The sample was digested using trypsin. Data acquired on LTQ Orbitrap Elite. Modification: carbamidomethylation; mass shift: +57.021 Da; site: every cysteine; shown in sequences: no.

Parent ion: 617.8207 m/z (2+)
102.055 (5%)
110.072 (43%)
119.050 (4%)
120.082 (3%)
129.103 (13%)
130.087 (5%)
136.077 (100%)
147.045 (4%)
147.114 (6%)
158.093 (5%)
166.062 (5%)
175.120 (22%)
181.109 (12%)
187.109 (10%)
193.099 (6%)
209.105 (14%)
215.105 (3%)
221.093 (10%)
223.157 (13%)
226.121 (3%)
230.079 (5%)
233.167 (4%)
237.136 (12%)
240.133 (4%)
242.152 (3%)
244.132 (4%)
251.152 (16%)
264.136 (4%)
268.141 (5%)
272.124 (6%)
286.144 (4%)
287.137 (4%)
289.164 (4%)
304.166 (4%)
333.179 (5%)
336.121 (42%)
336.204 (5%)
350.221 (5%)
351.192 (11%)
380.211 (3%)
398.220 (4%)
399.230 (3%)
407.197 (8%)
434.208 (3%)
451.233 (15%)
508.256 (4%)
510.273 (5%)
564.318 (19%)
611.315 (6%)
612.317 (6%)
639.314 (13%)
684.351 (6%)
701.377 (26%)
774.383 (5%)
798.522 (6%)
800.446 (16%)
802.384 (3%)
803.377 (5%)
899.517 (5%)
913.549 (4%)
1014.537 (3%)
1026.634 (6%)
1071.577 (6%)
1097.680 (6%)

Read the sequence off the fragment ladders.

The precursor m/z of 617.8207 at charge 2+ translates to a neutral mass of 1233.627 Da.

y-ion series, C-terminus onward, starting at 19.018 (water plus a proton):
y1 175.120: +156.102 = R
y2 304.166: +129.046 = E
y3 451.233: +147.067 = F
y4 564.318: +113.085 = L/I
y5 701.377: +137.059 = H
y6 800.446: +99.069 = V
y7 899.517: +99.071 = V
y8 1014.537: +115.020 = D
Intact peptide (MH+) less the final y ion: 220.10 = tentatively G + Y, order unknown

Here is the b series, read from the N-terminus and starting from a proton (1.007):
b2 221.093: +220.086 = tentatively G + Y, order unknown
b3 336.121: +115.028 = D

From these steps alone: [220.086 Da]DVVHLFER. Any L could be I.

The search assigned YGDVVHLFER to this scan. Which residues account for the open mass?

The gap of 220.086 is YG, calculated 220.085.
Its calculated mass is 1233.614 Da, and the precursor gives 1233.627.

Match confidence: 99%
Fragment assignments: 175.12 (y1), 304.17 (y2), 451.23 (y3), 564.32 (y4), 701.38 (y5), 351.19 (y5(2+)), 800.45 (y6), 899.52 (y7), 1014.54 (y8), 221.09 (b2), 336.12 (b3), 158.09 (y1-17), 287.14 (y2-17), 434.21 (y3-17), 684.35 (y5-17), 193.10 (a2), 187.11 (int(DV-28)), 215.11 (int(DV)), 223.16 (int(HL-28)), 237.14 (int(VH)), 251.15 (int(HL)), 272.12 (int(GDV)), 336.20 (int(VVH)), 350.22 (int(VHL)), 398.22 (int(HLF)), 102.06 (imm(E)), 110.07 (imm(H)), 120.08 (imm(F)), 136.08 (imm(Y))